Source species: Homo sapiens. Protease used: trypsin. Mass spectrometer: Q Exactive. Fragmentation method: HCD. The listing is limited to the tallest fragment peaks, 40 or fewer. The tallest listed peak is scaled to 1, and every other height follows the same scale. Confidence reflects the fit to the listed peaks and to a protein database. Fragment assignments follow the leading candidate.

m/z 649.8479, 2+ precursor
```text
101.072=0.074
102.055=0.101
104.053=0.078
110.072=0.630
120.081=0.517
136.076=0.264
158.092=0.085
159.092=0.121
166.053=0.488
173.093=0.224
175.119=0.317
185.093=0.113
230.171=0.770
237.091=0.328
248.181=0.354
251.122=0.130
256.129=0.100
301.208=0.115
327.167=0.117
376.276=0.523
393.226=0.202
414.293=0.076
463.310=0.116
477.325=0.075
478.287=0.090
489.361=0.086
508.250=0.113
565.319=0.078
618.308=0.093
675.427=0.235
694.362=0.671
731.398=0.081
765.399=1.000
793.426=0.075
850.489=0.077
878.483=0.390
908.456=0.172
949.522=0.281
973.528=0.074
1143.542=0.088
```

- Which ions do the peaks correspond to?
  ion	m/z
b5	765.399
whole tag	230.171
b4	694.362
imm. F	120.081
y1	166.053
b6	878.483
y2	237.091
b7	949.522
y2-64	173.093
y1-64	102.055
b2	478.287
imm. M	104.053
a6	850.489

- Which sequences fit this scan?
  #1 [TMT6plex]-FTTDAIALAM[Oxidation] (high, 99%)